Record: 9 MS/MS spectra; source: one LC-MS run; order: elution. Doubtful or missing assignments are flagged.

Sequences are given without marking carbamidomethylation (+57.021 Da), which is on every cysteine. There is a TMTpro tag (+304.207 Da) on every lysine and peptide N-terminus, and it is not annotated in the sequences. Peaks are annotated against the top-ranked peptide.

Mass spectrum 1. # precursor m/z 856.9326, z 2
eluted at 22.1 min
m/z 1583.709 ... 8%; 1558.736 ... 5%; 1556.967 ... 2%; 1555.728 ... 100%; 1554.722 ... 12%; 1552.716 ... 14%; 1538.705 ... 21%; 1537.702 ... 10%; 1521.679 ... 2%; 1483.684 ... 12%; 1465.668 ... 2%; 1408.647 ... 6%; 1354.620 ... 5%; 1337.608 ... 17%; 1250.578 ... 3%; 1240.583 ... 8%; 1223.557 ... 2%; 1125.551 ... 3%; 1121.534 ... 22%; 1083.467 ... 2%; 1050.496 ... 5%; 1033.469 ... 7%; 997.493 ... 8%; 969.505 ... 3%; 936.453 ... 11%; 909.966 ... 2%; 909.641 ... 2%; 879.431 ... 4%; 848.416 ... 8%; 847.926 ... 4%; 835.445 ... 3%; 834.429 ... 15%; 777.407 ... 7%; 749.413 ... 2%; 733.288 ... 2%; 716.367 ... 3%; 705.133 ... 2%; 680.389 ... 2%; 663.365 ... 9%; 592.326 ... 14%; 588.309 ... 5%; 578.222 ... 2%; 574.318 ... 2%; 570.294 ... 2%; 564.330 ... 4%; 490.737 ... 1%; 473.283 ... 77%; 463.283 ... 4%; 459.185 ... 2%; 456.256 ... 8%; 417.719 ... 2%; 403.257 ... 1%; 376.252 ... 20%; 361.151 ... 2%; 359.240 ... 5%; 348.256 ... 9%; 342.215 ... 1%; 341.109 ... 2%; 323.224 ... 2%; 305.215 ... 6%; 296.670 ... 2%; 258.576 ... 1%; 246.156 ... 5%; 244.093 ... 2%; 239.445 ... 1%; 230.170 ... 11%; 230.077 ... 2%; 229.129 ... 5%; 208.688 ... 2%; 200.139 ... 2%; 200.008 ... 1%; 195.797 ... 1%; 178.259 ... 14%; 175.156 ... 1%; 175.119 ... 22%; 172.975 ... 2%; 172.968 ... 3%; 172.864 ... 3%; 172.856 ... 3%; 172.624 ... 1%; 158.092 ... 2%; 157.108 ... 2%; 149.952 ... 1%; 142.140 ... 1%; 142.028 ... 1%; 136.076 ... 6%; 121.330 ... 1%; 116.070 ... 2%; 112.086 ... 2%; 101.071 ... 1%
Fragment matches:
| m/z | ion |
|---|---|
| 175.119 | y1+ |
| 246.156 | y2+ |
| 359.240 | y3+ |
| 473.283 | y4+ |
| 588.309 | y5+ |
| 716.367 | y6+ |
| 879.431 | y7+ |
| 936.453 | y8+ |
| 1050.496 | y9+ |
| 1121.534 | y10+ |
| 1250.578 | y11+ |
| 1337.608 | y12+ |
| 376.252 | b1+ |
| 463.283 | b2+ |
| 592.326 | b3+ |
| 663.365 | b4+ |
| 777.407 | b5+ |
| 834.429 | b6+ |
| 997.493 | b7+ |
| 1125.551 | b8+ |
| 1240.583 | b9+ |
| 1354.620 | b10+ |
| 157.108 | y1-H2O+ |
| 158.092 | y1-NH3+ |
| 229.129 | y2-NH3+ |
| 342.215 | y3-NH3+ |
| 456.256 | y4-NH3+ |
| 570.294 | y5-H2O+ |
| 1033.469 | y9-NH3+ |
| 574.318 | b3-H2O+ |
| 1223.557 | b9-NH3+ |
| 348.256 | a1+ |
| 564.330 | a3+ |
| 749.413 | a5+ |
| 847.926 | parent-H2O++ |
| 848.416 | parent-NH3++ |
| 230.077 | internal DN |
| 244.093 | internal QD |
| 101.071 | imm. Q |
| 112.086 | imm. R-NH3 |
| 136.076 | imm. Y |
| 305.215 | tag ion |
Rank 1: ASEANGYQDNIAR (very high)
Matched intensity: 56%
Bond coverage: 12 of 12
Taxon: Mus musculus
Neutral mass: 1711.851 Da
Residues whose order the peaks leave open: none

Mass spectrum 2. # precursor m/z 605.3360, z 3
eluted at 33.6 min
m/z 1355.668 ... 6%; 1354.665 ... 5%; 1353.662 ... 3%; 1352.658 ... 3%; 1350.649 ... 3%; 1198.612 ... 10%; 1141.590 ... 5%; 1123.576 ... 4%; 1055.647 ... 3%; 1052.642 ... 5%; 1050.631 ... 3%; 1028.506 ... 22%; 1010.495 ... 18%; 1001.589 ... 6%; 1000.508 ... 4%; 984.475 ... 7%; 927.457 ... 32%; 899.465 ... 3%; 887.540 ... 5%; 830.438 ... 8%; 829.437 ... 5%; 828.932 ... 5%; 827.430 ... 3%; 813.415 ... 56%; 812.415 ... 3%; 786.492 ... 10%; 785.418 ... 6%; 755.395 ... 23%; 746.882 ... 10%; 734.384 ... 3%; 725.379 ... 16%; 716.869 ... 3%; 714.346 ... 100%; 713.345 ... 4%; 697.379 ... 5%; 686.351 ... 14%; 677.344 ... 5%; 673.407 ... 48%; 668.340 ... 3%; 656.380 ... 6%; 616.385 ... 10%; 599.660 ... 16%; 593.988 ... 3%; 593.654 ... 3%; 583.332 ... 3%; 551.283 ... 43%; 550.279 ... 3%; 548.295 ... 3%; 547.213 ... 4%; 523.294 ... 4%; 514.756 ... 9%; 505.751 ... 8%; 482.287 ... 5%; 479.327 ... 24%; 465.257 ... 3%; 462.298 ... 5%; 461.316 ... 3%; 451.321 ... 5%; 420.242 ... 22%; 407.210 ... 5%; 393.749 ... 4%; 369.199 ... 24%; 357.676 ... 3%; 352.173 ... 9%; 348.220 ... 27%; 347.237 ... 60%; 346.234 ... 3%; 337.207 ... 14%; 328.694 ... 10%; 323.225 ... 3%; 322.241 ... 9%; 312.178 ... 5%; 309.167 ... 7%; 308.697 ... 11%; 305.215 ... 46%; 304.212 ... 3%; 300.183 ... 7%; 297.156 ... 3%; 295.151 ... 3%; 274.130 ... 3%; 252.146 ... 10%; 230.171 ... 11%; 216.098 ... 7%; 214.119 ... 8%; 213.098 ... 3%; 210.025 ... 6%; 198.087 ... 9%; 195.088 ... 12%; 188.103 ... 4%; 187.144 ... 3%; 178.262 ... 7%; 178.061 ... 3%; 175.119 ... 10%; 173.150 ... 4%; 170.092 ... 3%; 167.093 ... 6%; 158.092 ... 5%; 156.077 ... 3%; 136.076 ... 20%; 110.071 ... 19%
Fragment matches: nothing assigned
Rank 1: not identified
Neutral mass: 1812.986 Da

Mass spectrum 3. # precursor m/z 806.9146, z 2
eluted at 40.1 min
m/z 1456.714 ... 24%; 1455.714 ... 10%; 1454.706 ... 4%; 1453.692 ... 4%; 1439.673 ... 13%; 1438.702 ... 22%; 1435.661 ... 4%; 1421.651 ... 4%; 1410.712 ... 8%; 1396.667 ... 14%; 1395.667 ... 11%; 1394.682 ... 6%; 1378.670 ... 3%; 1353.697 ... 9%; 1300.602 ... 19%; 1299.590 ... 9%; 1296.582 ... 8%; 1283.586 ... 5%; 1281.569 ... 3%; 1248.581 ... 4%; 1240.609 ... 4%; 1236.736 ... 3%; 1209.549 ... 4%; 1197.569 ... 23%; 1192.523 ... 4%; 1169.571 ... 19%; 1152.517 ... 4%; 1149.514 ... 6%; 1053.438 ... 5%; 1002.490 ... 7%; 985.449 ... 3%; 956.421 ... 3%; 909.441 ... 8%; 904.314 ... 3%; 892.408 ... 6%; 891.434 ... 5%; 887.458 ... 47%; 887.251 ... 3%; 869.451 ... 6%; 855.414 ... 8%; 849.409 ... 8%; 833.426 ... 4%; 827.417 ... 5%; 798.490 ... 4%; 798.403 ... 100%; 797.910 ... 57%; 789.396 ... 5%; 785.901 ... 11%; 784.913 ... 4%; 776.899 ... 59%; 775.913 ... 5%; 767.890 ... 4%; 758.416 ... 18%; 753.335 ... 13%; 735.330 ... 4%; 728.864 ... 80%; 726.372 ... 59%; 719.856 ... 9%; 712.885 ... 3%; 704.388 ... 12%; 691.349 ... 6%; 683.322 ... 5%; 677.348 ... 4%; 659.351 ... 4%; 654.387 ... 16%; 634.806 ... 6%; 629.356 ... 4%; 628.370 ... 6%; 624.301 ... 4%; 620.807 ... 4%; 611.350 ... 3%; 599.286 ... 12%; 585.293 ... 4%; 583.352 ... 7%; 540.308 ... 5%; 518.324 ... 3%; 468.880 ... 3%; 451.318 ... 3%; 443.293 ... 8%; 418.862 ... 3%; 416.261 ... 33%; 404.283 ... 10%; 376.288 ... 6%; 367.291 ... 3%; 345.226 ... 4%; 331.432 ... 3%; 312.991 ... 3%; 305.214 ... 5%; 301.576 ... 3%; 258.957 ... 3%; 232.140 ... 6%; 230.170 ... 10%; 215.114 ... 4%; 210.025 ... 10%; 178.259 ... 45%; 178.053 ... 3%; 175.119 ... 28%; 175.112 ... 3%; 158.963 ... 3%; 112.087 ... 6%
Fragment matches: nothing assigned
Rank 1: none found
Neutral mass: 1611.815 Da

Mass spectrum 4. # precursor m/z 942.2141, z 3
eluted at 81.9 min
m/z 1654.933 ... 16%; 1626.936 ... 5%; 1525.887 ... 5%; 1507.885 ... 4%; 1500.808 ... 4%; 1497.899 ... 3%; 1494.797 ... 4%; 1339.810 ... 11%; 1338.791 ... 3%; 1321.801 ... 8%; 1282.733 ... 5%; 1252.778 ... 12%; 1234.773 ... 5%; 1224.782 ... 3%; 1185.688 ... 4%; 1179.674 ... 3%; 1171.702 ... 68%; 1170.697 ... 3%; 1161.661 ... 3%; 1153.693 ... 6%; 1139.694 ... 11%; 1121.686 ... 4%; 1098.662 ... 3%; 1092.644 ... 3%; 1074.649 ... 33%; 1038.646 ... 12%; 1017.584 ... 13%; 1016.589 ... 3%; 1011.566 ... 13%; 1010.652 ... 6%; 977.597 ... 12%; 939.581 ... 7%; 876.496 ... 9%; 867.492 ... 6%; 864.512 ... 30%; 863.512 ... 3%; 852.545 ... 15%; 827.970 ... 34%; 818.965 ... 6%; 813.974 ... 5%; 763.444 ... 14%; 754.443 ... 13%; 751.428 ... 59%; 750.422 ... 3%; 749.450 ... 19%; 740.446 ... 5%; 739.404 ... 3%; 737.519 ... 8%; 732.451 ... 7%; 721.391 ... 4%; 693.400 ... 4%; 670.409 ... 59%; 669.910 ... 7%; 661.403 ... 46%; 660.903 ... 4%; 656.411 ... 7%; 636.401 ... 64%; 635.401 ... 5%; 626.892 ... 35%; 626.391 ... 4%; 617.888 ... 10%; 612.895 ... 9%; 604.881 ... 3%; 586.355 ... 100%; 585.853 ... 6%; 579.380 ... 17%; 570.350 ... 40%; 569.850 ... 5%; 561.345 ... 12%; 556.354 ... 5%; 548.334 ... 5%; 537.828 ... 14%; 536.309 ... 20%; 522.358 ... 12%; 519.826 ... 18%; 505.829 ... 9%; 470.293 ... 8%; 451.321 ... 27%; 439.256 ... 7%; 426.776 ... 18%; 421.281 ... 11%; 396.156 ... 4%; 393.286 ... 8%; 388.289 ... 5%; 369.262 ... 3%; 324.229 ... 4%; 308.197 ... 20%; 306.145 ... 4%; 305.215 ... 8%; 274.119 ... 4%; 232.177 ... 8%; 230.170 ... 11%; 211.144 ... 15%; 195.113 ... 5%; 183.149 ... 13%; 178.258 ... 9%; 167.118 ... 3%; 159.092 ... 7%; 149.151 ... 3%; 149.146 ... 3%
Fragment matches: nothing assigned
Rank 1: unidentified
Neutral mass: 2823.620 Da

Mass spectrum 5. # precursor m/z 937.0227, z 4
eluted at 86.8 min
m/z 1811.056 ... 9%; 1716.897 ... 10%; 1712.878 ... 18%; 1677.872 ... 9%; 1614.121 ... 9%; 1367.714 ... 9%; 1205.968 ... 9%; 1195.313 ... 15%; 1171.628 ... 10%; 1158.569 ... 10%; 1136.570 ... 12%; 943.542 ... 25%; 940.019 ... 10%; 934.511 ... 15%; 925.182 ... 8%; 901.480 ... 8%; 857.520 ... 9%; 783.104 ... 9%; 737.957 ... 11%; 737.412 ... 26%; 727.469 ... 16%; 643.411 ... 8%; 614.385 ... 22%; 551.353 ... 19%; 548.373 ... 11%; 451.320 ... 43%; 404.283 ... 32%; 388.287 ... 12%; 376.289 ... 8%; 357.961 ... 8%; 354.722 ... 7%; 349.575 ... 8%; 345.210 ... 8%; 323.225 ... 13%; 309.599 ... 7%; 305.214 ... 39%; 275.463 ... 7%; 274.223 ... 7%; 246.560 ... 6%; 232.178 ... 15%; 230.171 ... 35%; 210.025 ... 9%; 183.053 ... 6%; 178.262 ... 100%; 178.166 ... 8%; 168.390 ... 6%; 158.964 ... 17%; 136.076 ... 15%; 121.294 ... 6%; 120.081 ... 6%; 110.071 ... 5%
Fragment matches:
| m/z | ion |
|---|---|
| 451.320 | y1+ |
| 614.385 | y2+ |
| 727.469 | y3+ |
| 943.542 | y5+ |
| 737.957 | y7++ |
| 404.283 | b1+ |
| 551.353 | b2+ |
| 737.412 | b4+ |
| 1158.569 | b7+ |
| 901.480 | b14+++ |
| 934.511 | b15+++ |
| 376.289 | a1+ |
| 120.081 | imm. F |
| 136.076 | imm. Y |
| 305.214 | tag ion |
Rank 1: VFADYEEYIKCQDKVSELYK with an M+1 precursor (high)
Matched intensity: 40%
Bond coverage: 10 of 19
Taxon: Mus musculus
Neutral mass: 3744.062 Da (M+1 peak)
Residues whose order the peaks leave open: A3-D4, Y5-E7, Y8-D13, S16-E17

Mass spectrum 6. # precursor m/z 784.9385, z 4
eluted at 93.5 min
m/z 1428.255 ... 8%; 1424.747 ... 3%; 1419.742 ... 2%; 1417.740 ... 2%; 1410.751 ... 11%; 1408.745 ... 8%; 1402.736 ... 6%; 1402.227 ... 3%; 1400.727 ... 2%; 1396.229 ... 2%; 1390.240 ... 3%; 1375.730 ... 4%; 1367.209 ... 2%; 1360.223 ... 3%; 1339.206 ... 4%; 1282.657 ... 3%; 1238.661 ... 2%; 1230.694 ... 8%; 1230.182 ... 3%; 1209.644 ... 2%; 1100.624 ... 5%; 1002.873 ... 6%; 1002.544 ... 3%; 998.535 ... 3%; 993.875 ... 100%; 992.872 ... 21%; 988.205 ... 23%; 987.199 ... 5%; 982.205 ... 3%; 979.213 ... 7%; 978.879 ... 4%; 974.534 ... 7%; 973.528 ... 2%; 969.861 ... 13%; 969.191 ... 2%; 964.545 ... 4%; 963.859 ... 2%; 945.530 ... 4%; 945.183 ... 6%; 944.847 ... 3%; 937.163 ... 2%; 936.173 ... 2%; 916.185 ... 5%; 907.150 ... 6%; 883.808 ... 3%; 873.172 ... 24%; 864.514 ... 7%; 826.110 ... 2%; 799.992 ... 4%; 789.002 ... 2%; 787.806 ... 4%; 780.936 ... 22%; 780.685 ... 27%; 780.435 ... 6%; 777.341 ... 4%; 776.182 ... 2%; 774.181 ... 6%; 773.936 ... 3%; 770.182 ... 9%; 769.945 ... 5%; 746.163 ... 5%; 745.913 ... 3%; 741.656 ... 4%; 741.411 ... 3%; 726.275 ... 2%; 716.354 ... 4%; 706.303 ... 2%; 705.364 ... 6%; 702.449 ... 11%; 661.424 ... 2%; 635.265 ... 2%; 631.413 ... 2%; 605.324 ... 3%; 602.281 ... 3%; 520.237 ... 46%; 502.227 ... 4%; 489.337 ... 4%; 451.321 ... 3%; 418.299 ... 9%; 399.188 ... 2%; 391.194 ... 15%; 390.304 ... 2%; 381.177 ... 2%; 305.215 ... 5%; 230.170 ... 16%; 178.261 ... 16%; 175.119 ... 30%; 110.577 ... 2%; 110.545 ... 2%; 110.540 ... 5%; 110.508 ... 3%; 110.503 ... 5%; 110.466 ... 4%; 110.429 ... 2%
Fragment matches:
| m/z | ion |
|---|---|
| 175.119 | y1+ |
| 391.194 | y3+ |
| 520.237 | y4+ |
| 635.265 | y5+ |
| 706.303 | y6+ |
| 777.341 | y7+ |
| 1209.644 | y8+ |
| 605.324 | y8++ |
| 705.364 | y10++ |
| 1238.661 | y16++ |
| 826.110 | y16+++ |
| 1360.223 | y19++ |
| 907.150 | y19+++ |
| 418.299 | b1+ |
| 489.337 | b2+ |
| 661.424 | b4+ |
| 799.992 | b9++ |
| 864.514 | b10++ |
| 964.545 | b12++ |
| 873.172 | b16+++ |
| 916.185 | b17+++ |
| 988.205 | b19+++ |
| 502.227 | y4-H2O+ |
| 390.304 | a1+ |
| 780.435 | parent-H2O++++ |
| 780.685 | parent-NH3++++ |
| 305.215 | tag ion |
| 780.936 | parent-NH3++++ iso1 |
Rank 1: LATALQKLEEAEKAADESER with a sodium ion in place of a proton (+21.982 Da) (unlocalised) (high)
Neutral mass: 3135.725 Da

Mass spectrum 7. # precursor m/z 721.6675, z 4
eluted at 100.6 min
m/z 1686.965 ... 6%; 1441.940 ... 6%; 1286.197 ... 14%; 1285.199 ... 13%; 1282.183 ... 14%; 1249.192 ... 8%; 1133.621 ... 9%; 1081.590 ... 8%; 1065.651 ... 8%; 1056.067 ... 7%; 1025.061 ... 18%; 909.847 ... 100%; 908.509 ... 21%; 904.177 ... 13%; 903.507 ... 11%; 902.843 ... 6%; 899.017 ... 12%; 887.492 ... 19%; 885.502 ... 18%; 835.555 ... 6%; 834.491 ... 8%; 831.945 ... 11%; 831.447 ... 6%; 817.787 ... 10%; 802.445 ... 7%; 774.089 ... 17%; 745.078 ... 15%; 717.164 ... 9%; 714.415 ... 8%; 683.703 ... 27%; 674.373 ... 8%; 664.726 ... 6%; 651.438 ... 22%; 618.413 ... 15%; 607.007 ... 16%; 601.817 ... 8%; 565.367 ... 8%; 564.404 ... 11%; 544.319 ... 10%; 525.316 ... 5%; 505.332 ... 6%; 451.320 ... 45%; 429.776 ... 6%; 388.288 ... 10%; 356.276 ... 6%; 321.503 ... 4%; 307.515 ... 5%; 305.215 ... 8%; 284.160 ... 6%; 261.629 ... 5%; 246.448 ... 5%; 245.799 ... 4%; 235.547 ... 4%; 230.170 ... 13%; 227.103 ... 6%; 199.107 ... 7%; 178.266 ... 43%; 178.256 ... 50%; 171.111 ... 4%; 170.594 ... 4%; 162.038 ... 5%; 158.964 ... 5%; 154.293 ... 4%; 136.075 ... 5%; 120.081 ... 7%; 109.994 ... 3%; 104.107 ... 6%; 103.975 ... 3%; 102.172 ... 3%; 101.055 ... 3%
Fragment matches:
| m/z | ion |
|---|---|
| 451.320 | y1+ |
| 564.404 | y2+ |
| 651.438 | y3+ |
| 835.555 | y5+ |
| 544.319 | y7++ |
| 1133.621 | y15++ |
| 505.332 | b2+ |
| 618.413 | b3+ |
| 834.491 | b5+ |
| 899.017 | b11++ |
| 1025.061 | b13++ |
| 1081.590 | b14++ |
| 717.164 | parent-H2O++++ |
| 305.215 | tag ion |
Rank 1: SIISETSNKIDTEIASLK with a sodium ion in place of a proton (+21.982 Da) (unlocalised) (high)
Taxon: Mus musculus
Neutral mass: 2882.641 Da

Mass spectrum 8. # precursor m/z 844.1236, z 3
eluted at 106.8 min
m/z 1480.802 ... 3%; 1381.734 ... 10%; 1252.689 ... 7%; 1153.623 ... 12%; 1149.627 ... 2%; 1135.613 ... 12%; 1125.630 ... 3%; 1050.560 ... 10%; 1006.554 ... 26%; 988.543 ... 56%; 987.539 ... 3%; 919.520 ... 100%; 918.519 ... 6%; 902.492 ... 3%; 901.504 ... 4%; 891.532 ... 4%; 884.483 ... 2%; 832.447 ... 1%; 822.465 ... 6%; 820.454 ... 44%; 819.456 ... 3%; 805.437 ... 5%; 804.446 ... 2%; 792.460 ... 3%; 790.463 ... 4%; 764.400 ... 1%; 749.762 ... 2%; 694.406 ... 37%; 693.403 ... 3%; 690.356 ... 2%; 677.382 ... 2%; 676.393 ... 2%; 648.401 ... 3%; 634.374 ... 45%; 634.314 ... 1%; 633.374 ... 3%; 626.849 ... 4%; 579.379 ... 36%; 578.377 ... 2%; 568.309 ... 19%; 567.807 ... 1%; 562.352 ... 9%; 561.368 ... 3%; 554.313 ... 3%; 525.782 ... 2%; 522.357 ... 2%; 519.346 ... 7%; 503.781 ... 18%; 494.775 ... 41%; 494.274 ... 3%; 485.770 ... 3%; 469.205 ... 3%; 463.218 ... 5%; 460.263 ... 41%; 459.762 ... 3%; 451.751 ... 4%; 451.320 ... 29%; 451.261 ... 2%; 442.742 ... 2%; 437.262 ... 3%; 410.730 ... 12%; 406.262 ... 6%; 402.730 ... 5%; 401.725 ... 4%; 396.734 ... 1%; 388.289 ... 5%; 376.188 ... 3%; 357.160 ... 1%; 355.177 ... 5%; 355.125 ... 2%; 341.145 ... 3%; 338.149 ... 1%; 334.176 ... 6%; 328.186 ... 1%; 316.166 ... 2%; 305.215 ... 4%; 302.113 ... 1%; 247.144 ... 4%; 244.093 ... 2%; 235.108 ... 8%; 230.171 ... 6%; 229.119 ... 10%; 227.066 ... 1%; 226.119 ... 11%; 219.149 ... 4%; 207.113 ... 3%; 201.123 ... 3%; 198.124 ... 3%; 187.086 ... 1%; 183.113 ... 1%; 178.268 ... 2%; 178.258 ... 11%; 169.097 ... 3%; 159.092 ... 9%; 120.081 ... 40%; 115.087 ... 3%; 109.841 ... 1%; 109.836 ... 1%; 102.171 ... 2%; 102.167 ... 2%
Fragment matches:
| m/z | ion |
|---|---|
| 451.320 | y1+ |
| 579.379 | y2+ |
| 694.406 | y3+ |
| 822.465 | y4+ |
| 460.263 | y5++ |
| 1050.560 | y6+ |
| 525.782 | y6++ |
| 1149.627 | y7+ |
| 406.262 | b1+ |
| 519.346 | b2+ |
| 634.374 | b3+ |
| 820.454 | b4+ |
| 919.520 | b5+ |
| 1006.554 | b6+ |
| 1153.623 | b7+ |
| 1252.689 | b8+ |
| 1381.734 | b9+ |
| 1480.802 | b10+ |
| 561.368 | y2-H2O+ |
| 562.352 | y2-NH3+ |
| 676.393 | y3-H2O+ |
| 677.382 | y3-NH3+ |
| 805.437 | y4-NH3+ |
| 902.492 | y5-NH3+ |
| 451.751 | y5-NH3++ |
| 901.504 | b5-H2O+ |
| 988.543 | b6-H2O+ |
| 1135.613 | b7-H2O+ |
| 792.460 | a4+ |
| 891.532 | a5+ |
| 1125.630 | a7+ |
| 198.124 | internal PQ-CO |
| 201.123 | internal ID-CO |
| 207.113 | internal SF-CO |
| 219.149 | internal FV-CO |
| 226.119 | internal PQ |
| 229.119 | internal ID |
| 235.108 | internal SF |
| 244.093 | internal QN[Deamidated] |
| 247.144 | internal FV |
| 302.113 | internal DW |
| 316.166 | internal VSF-H2O |
| 328.186 | internal VEV |
| 334.176 | internal VSF |
| 341.145 | internal PQN[Deamidated] |
| 357.160 | internal MPQ |
| 376.188 | internal FVE |
| 463.218 | internal SFVE |
| 469.205 | internal PQN[Deamidated]Q |
| 120.081 | imm. F |
| 159.092 | imm. W |
| 305.215 | tag ion |
Rank 1: TIDWVSFVEVMPQN[Deamidated]QK (very high)
Matched intensity: 76%
Bond coverage: 15 of 15
Taxon: Mus musculus
Neutral mass: 2529.349 Da
Residues whose order the peaks leave open: none

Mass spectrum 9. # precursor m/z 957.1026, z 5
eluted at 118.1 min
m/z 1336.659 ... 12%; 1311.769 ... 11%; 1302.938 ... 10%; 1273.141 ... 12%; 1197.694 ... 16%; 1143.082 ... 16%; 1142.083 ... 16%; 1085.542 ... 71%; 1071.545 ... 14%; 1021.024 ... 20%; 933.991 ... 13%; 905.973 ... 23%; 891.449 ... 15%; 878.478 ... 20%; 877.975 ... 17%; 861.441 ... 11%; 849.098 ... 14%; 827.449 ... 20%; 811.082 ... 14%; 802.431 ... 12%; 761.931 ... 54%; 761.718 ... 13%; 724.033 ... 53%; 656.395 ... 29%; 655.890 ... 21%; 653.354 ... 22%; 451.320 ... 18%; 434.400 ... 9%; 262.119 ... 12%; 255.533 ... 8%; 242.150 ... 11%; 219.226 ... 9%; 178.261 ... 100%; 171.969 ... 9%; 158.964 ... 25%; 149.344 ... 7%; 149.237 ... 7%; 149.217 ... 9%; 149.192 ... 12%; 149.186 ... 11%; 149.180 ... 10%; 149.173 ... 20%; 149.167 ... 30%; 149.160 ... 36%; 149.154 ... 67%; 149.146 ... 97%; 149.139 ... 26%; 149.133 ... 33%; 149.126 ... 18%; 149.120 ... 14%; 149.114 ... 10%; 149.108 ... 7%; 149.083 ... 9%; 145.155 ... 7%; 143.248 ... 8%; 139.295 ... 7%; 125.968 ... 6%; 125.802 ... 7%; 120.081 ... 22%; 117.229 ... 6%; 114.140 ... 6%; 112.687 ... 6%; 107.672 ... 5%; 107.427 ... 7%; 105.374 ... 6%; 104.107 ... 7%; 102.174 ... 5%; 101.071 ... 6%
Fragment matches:
| m/z | ion |
|---|---|
| 451.320 | y1+ |
| 1197.694 | y8+ |
| 655.890 | y9++ |
| 761.931 | y11++ |
| 827.449 | y12++ |
| 877.975 | y13++ |
| 905.973 | b10++ |
| 1021.024 | b12++ |
| 1085.542 | b13++ |
| 724.033 | b13+++ |
| 1142.083 | b14++ |
| 761.718 | b14+++ |
| 1273.141 | b16++ |
| 849.098 | b16+++ |
| 101.071 | imm. Q |
| 120.081 | imm. F |
| 656.395 | y9++ iso1 |
| 878.478 | y13++ iso1 |
Rank 1: RKDAEQSEEETEEIFN[Deamidated]QILQTMPDIATFSSRPK (very low); or RKDAEQSEEETEEIFNQILQ[Deamidated]TMPDIATFSSRPK (very low); or RKDAEQSEEETEEIFNQILQTMPDIATFSSRPK with an M+1 precursor (very low)
Taxon: Mus musculus
Neutral mass: 4780.477 Da

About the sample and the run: Source organism: Mus musculus. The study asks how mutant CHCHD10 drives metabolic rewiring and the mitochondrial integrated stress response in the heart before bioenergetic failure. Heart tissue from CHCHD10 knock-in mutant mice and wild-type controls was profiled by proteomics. Sample details: material: heart. Proteins were digested with trypsin. Fragment spectra were generated by HCD and measured on Orbitrap Fusion Lumos.